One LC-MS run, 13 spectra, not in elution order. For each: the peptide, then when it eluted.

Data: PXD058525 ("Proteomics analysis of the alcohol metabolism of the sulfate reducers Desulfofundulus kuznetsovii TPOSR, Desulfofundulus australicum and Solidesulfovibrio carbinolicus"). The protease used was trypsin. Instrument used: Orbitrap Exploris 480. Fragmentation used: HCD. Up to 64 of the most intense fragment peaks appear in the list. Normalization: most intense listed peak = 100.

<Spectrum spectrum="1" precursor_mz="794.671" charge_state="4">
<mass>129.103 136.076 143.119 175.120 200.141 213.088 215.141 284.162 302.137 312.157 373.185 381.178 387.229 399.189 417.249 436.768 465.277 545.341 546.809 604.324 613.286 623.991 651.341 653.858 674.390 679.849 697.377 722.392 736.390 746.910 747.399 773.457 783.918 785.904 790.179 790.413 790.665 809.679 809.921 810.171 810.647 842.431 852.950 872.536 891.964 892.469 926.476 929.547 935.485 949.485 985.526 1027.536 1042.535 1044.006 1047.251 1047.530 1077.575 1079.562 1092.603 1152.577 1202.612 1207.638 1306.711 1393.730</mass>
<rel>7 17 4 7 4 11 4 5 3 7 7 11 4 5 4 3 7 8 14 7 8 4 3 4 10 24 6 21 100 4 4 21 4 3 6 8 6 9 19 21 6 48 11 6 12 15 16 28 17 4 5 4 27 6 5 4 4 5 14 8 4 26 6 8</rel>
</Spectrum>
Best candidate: TRDERPLAAGYAGIPDVSVDYGVVEKLER, probability 0.99
What each peak is: y1 +R at 175.120 | y3 +LE at 417.249 | y4 +K at 545.341 | y5 +E at 674.390 | y6 +V at 773.457 | y6^2 at 387.229 | y7 +V at 872.536 | y7^2 at 436.768 | y8 +G at 929.547 | y8^2 at 465.277 | y9 +Y at 1092.603 | y9^2 at 546.809 | y10 +D at 1207.638 | y10^2 at 604.324 | y11 +V at 1306.711 | y11^2 at 653.858 | y12 +S at 1393.730 | y12^2 at 697.377 | y13^2 +V at 746.910 | y15^2 +PD at 852.950 | b3 +TRD at 373.185 | b12^2 at 651.341 | b13^2 +G at 679.849 | b14^2 +I at 736.390 | b16^2 +PD at 842.431 | b17^2 +V at 891.964 | b18^2 +S at 935.485 | b18^3 at 623.991 | b20^2 +VD at 1042.535 | b22^2 +YG at 1152.577 | b18-18^2 at 926.476 | precursor-17^4 at 790.413 | int(PD) at 213.088 | int(DVS) at 302.137 | int(PDV) at 312.157 | int(PDVS) at 399.189 | int(PDVSVD) at 613.286 | immonium Y at 136.076 | precursor-17^4 iso1 at 790.665 | b17^2 iso1 at 892.469
Eluted at 33.9 min

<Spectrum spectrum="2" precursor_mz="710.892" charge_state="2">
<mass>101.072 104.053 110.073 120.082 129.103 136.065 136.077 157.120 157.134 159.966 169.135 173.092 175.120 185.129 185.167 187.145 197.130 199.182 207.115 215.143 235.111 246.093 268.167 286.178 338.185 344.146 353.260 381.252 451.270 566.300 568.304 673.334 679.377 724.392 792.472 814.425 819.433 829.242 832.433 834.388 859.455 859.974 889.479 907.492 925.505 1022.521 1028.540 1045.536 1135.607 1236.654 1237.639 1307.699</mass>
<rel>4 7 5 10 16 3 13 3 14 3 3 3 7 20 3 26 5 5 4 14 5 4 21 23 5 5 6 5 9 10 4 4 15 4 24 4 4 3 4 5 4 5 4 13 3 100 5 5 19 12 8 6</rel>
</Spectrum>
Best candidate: LATLDDIIDIYR, probability 0.99
What each peak is: y1 +R at 175.120 | y2 +Y at 338.185 | y3 +I at 451.270 | y4 +D at 566.300 | y5 +I at 679.377 | y6 +I at 792.472 | y7 +D at 907.492 | y8 +D at 1022.521 | y9 +L at 1135.607 | y9^2 at 568.304 | y10 +T at 1236.654 | y11 +A at 1307.699 | b2 +LA at 185.129 | b3 +T at 286.178 | y7-18 at 889.479 | b3-18 at 268.167 | b4-18 at 381.252 | b7-18 at 724.392 | a2 at 157.134 | int(AT) at 173.092 | int(TL-28) at 187.145 | int(TL-18) at 197.130 | int(TL) at 215.143 | int(LDD) at 344.146 | immonium Y at 136.077
Eluted at 38.5 min

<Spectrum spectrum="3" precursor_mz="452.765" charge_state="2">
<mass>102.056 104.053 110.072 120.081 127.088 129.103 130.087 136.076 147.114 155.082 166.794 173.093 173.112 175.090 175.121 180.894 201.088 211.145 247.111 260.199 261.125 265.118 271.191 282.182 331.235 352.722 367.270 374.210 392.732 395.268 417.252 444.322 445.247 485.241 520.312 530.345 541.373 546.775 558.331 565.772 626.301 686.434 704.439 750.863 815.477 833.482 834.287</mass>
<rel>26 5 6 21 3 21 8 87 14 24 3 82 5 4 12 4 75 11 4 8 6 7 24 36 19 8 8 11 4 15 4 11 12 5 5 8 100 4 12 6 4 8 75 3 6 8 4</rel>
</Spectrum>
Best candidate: AEYPLAIK, probability 0.99
What each peak is: y1 +K at 147.114 | y2 +I at 260.199 | y3 +A at 331.235 | y4 +L at 444.322 | y5 +P at 541.373 | y5^2 at 271.191 | y6 +Y at 704.439 | y6^2 at 352.722 | y7 +E at 833.482 | b2 +AE at 201.088 | y1-18 at 129.103 | y1-17 at 130.087 | y7-18 at 815.477 | a2 at 173.093 | int(PL) at 211.145 | int(YP) at 261.125 | int(PLA) at 282.182 | int(YPL) at 374.210 | int(PLAI) at 395.268 | int(YPLA) at 445.247 | immonium E at 102.056 | immonium Y at 136.076
Eluted at 23.4 min

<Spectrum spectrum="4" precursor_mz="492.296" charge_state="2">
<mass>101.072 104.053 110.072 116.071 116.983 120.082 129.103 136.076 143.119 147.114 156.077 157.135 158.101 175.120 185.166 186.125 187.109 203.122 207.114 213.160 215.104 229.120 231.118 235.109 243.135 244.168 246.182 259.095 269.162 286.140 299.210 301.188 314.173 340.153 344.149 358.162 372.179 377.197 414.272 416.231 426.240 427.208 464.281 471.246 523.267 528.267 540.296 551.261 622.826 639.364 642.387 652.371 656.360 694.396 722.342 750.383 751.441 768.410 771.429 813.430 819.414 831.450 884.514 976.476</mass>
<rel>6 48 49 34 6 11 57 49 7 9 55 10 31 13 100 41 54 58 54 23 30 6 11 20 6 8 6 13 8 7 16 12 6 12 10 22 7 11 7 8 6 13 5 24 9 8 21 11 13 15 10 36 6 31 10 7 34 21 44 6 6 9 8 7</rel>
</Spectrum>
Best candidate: VIEEVLGKP, probability 0.99
What each peak is: y1 +P at 116.071 | y2 +K at 244.168 | y3 +G at 301.188 | y4 +L at 414.272 | y6 +EV at 642.387 | y7 +E at 771.429 | y8 +I at 884.514 | b2 +VI at 213.160 | b4 +EE at 471.246 | a2 at 185.166 | int(LGK) at 299.210 | int(EEV-18) at 340.153 | int(EEV) at 358.162 | int(IEE) at 372.179
Eluted at 22.8 min

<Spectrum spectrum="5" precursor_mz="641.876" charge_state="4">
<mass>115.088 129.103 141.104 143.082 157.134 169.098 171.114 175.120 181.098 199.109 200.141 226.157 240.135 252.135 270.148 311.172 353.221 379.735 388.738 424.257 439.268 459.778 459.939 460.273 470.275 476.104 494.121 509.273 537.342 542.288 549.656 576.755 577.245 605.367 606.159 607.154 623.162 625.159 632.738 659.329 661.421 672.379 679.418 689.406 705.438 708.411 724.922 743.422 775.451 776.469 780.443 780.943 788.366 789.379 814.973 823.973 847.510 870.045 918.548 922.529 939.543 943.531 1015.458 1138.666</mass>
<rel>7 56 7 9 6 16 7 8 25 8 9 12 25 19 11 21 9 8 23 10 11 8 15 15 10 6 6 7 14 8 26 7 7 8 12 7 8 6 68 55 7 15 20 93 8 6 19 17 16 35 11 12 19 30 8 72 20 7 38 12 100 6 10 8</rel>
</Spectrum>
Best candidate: AAPKPITPAAPTAPAAAKPVAGGGNVIR, probability 0.99
What each peak is: y1 +R at 175.120 | y7 at 672.379 | y8 +A at 743.422 | y10 +PV at 939.543 | y10^2 at 470.275 | y12 +AK at 1138.666 | y13^2 +A at 605.367 | y15^2 +PA at 689.406 | y15^3 at 459.939 | y16^2 +A at 724.922 | y17^2 +T at 775.451 | y18^2 +P at 823.973 | y18^3 at 549.656 | y21^2 +PAA at 943.531 | b2 +AA at 143.082 | b3 +P at 240.135 | b7 at 679.418 | b8 +P at 776.469 | b8^2 at 388.738 | b9 +A at 847.510 | b9^2 at 424.257 | b10 +A at 918.548 | b10^2 at 459.778 | y18-18^2 at 814.973 | b8-18^2 at 379.735 | a2 at 115.088 | int(AP-28) at 141.104 | int(AP) at 169.098 | int(VA) at 171.114 | int(TP-18) at 181.098 | int(TP) at 199.109 | int(AK) at 200.141 | int(PK) at 226.157 | int(TPA-18) at 252.135 | int(TPA) at 270.148 | int(APAA) at 311.172 | int(PAAAK) at 439.268 | int(PAAPTA) at 509.273 | int(PKPIT) at 537.342 | y15^3 iso1 at 460.273
Eluted at 19.2 min

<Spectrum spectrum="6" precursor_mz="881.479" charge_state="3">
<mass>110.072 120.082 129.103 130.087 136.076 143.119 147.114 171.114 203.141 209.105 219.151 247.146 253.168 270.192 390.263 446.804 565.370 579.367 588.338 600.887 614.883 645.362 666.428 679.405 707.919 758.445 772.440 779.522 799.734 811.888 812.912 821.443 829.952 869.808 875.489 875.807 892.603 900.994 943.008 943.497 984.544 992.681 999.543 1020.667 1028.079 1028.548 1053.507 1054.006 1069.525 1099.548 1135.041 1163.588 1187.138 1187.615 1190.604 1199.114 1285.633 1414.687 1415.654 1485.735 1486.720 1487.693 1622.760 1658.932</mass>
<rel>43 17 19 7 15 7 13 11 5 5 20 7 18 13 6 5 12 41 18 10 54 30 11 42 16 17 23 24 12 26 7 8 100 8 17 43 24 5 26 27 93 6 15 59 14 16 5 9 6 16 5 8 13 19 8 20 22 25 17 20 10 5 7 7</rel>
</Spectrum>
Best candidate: LRPVSLILQHAEGEDPELGPGSTVK, probability 0.99
What each peak is: y1 +K at 147.114 | y6 at 588.338 | y7 +G at 645.362 | y8 +L at 758.445 | y10 +PE at 984.544 | y11 +D at 1099.548 | y13 +GE at 1285.633 | y14 +E at 1414.687 | y15 +A at 1485.735 | y16 +H at 1622.760 | y16^2 at 811.888 | y23^2 at 1187.138 | b2 +LR at 270.192 | b6 at 666.428 | b7 +I at 779.522 | b7^2 at 390.263 | b8 +L at 892.603 | b8^2 at 446.804 | b9 +Q at 1020.667 | b10^2 +H at 579.367 | b11^2 +A at 614.883 | b12^2 +E at 679.405 | b13^2 +G at 707.919 | b14^2 +E at 772.440 | b15^2 +D at 829.952 | b17^2 +PE at 943.008 | b18^2 +L at 999.543 | b23^2 at 1199.114 | y1-18 at 129.103 | y1-17 at 130.087 | b2-17 at 253.168 | b15-17^2 at 821.443 | b23-17^2 at 1190.604 | precursor-18^3 at 875.489 | precursor-17^3 at 875.807 | int(LG-28) at 143.119 | int(LG) at 171.114 | int(HA) at 209.105 | immonium H at 110.072
Eluted at 30.3 min

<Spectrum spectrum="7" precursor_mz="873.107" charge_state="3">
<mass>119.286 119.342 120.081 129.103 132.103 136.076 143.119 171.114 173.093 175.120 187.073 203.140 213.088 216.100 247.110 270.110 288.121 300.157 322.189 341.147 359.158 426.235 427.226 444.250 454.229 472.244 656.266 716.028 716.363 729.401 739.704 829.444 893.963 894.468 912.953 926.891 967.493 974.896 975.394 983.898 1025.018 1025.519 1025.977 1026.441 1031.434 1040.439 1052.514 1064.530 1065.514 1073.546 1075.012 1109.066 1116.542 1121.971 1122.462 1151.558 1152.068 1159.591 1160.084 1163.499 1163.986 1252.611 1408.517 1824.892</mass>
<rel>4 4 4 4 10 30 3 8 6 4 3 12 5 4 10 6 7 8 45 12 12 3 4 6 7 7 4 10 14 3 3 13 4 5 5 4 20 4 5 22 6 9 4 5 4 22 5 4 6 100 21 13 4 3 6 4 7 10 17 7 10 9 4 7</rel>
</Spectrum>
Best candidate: IGETAPDFEAETTHGILRLEDFR, probability 0.99
What each peak is: y1 +R at 175.120 | y2 +F at 322.189 | y12^2 at 729.401 | y14^2 +AE at 829.444 | y15^2 +E at 893.963 | y16^2 +F at 967.493 | y17^2 +D at 1025.018 | y18^2 +P at 1073.546 | y19^2 +A at 1109.066 | y20^2 +T at 1159.591 | y22^2 +GE at 1252.611 | b2 +IG at 171.114 | b3 +E at 300.157 | b5 +TA at 472.244 | y18-18^2 at 1064.530 | b5-18 at 454.229 | a2 at 143.119 | a5 at 444.250 | int(TA) at 173.093 | int(GE) at 187.073 | int(PD) at 213.088 | int(GET-18) at 270.110 | int(GET) at 288.121 | int(GETA) at 359.158 | immonium F at 120.081 | y15^2 iso1 at 894.468 | y17^2 iso1 at 1025.519 | y20^2 iso1 at 1160.084
Eluted at 37.2 min

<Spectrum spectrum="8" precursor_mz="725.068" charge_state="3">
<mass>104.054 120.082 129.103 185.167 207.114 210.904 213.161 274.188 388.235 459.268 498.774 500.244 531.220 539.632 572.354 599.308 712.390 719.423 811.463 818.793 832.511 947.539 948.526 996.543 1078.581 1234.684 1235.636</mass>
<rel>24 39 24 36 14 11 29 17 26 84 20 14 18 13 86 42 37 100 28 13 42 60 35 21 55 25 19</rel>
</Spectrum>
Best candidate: IVAEGEIVQGVMDLFLANVR, probability 0.99
What each peak is: y2 +VR at 274.188 | y3 +N at 388.235 | y4 +A at 459.268 | y5 +L at 572.354 | y6 +F at 719.423 | y7 +L at 832.511 | y8 +D at 947.539 | y9 +M at 1078.581 | y11 +GV at 1234.684 | b2 +IV at 213.161 | b6 at 599.308 | b7 +I at 712.390 | b8 +V at 811.463 | b10 +QG at 996.543 | a2 at 185.167 | immonium M at 104.054 | immonium F at 120.082
Eluted at 56.7 min

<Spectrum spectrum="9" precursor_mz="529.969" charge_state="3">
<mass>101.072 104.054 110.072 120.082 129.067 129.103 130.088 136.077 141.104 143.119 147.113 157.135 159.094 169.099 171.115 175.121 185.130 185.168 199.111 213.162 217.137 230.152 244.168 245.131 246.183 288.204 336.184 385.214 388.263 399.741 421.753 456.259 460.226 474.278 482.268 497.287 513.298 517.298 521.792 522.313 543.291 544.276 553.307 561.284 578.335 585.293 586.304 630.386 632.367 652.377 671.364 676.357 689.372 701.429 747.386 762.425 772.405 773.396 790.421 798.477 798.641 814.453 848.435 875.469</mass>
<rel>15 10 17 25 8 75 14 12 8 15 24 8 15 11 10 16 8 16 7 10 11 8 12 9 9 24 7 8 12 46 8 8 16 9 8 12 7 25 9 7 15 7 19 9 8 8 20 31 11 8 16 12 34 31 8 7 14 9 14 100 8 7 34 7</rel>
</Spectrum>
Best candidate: KTPFSQTPAIEAAVK, probability 0.99
What each peak is: y1 +K at 147.113 | y2 +V at 246.183 | y4 +AA at 388.263 | y5 +E at 517.298 | y6 +I at 630.386 | y7 +A at 701.429 | y8 +P at 798.477 | y8^2 at 399.741 | b2 +KT at 230.152 | b4 +PF at 474.278 | b6 +SQ at 689.372 | b7 +T at 790.421 | y1-18 at 129.103 | y1-17 at 130.088 | b4-18 at 456.259 | b5-18 at 543.291 | b5-17 at 544.276 | b6-18 at 671.364 | b6-18^2 at 336.184 | b7-18 at 772.405 | b7-17 at 773.396 | a7 at 762.425 | int(PA-28) at 141.104 | int(AV-28) at 143.119 | int(AI-28) at 157.135 | int(PA) at 169.099 | int(AV) at 171.115 | int(AI) at 185.130 | int(TP) at 199.111 | int(PF-28) at 217.137 | int(PF) at 245.131 | int(AIEA) at 385.214 | int(PFSQ) at 460.226 | int(PAIEA) at 482.268 | int(PAIEAA) at 553.307 | immonium Q at 101.072 | immonium F at 120.082
Eluted at 23.5 min

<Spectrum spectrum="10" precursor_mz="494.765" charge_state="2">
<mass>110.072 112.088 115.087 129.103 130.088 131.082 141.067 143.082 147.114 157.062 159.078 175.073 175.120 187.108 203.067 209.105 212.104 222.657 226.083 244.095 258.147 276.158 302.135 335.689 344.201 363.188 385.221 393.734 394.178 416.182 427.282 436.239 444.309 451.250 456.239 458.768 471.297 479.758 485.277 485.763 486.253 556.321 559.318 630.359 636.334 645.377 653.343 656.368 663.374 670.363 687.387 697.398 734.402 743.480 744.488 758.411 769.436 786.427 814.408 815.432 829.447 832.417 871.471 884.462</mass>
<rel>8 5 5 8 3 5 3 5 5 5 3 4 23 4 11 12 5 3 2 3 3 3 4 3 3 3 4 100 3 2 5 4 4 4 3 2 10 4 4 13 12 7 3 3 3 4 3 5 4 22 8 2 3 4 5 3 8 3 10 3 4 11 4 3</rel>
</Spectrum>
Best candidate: SDVNELRR, probability 0.95
What each peak is: y1 +R at 175.120 | y3 +LR at 444.309 | y5 +NE at 687.387 | y5^2 at 344.201 | y6^2 +V at 393.734 | y7^2 +D at 451.250 | b2 +SD at 203.067 | b3 +V at 302.135 | b4 +N at 416.182 | b7 +ELR at 814.408 | y3-17 at 427.282 | y4-17 at 556.321 | y5-17 at 670.363 | y5-17^2 at 335.689 | y6-17 at 769.436 | y6-17^2 at 385.221 | y7-17 at 884.462 | a2 at 175.073 | precursor-18^2 at 485.763 | precursor-17^2 at 486.253 | int(NE-18) at 226.083 | int(NE) at 244.095 | immonium R-17 at 112.088
Eluted at 10.2 min

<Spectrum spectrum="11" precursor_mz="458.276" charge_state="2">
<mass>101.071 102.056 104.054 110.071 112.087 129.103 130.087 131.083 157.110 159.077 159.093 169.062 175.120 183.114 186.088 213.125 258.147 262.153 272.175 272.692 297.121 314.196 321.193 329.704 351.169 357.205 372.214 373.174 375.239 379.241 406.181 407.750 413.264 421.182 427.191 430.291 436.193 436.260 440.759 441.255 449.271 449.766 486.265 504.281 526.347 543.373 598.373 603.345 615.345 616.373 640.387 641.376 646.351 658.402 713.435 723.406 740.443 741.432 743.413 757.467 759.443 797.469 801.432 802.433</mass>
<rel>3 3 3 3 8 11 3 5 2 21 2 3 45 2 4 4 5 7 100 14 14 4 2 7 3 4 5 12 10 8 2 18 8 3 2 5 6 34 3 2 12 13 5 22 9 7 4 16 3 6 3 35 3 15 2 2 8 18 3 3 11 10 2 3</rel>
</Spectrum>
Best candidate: TGVDIVRR, probability 0.99
What each peak is: y1 +R at 175.120 | y3 +VR at 430.291 | y4 +I at 543.373 | y5 +D at 658.402 | y5^2 at 329.704 | y6 +V at 757.467 | y6^2 at 379.241 | y7^2 +G at 407.750 | b2 +TG at 159.077 | b3 +V at 258.147 | b4 +D at 373.174 | b5 +I at 486.265 | b7 +VR at 741.432 | y1-18 at 157.110 | y2-17 at 314.196 | y3-17 at 413.264 | y4-17 at 526.347 | y5-18 at 640.387 | y5-17 at 641.376 | y5-17^2 at 321.193 | y6-17 at 740.443 | y7-17 at 797.469 | a2 at 131.083 | a7 at 713.435 | precursor-18^2 at 449.271 | precursor-17^2 at 449.766 | immonium R-17 at 112.087
Eluted at 12.8 min

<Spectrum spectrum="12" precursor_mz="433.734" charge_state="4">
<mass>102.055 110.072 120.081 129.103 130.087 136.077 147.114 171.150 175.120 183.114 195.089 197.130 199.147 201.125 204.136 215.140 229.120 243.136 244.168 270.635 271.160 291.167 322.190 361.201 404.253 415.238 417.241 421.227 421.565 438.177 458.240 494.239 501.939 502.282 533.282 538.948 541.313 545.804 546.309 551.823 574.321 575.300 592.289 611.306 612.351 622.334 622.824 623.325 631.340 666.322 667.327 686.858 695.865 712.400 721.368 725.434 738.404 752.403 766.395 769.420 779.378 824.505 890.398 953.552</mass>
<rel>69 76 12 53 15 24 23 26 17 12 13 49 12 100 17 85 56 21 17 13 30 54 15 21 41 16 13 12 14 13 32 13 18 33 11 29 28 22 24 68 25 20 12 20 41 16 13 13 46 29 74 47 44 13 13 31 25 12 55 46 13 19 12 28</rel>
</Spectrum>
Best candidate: VELENGHEVLAHISGK, probability 0.99
What each peak is: y1 +K at 147.114 | y2 +G at 204.136 | y3 +S at 291.167 | y4 +I at 404.253 | y5 +H at 541.313 | y5^2 at 271.160 | y6 +A at 612.351 | y7 +L at 725.434 | y8 +V at 824.505 | y9 +E at 953.552 | y10^2 +H at 545.804 | y11^2 +G at 574.321 | y12^2 +N at 631.340 | y12^3 at 421.227 | y13^2 +E at 695.865 | y14^2 +L at 752.403 | y14^3 at 501.939 | b2 +VE at 229.120 | b7 at 779.378 | y1-18 at 129.103 | y1-17 at 130.087 | y12-18^2 at 622.334 | y12-17^2 at 622.824 | y13-18^2 at 686.858 | b8-18 at 890.398 | a2 at 201.125 | int(GH) at 195.089 | int(EL-28) at 215.140 | int(EL) at 243.136 | int(LAH) at 322.190 | int(ENGH) at 438.177 | immonium E at 102.055 | immonium H at 110.072 | y12^3 iso1 at 421.565 | y10^2 iso1 at 546.309 | y12-17^2 iso1 at 623.325
Eluted at 23.0 min

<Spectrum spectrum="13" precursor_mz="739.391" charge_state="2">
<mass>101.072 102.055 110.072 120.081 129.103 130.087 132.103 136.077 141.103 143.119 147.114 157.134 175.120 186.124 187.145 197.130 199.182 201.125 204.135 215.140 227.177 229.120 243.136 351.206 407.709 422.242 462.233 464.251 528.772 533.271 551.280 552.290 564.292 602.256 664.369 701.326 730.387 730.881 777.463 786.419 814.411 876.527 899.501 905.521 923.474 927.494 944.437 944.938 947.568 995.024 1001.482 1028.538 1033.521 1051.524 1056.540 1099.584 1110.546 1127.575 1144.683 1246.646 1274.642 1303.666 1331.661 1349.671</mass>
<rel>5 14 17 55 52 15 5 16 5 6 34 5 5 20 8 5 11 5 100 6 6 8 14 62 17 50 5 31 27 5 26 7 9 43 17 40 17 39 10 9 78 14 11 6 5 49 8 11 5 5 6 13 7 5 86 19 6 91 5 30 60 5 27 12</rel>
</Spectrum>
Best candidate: RSENDVLLEAFGK, probability 0.99
What each peak is: y1 +K at 147.114 | y2 +G at 204.135 | y3 +F at 351.206 | y4 +A at 422.242 | y5 +E at 551.280 | y6 +L at 664.369 | y8 +VL at 876.527 | b5 at 602.256 | b6 +V at 701.326 | b7 +L at 814.411 | b7^2 at 407.709 | b8 +L at 927.494 | b8^2 at 464.251 | b9 +E at 1056.540 | b9^2 at 528.772 | b10 +A at 1127.575 | b10^2 at 564.292 | b11 +F at 1274.642 | b12 +G at 1331.661 | y1-18 at 129.103 | y1-17 at 130.087 | y2-18 at 186.124 | y5-18 at 533.271 | y12-18 at 1303.666 | b10-17 at 1110.546 | a7 at 786.419 | a8 at 899.501 | a9 at 1028.538 | a10 at 1099.584 | a11 at 1246.646 | precursor-18^2 at 730.387 | precursor-17^2 at 730.881 | int(LL-28) at 199.182 | int(LE-28) at 215.140 | int(LL) at 227.177 | int(LE) at 243.136 | immonium E at 102.055 | immonium F at 120.081
Eluted at 31.2 min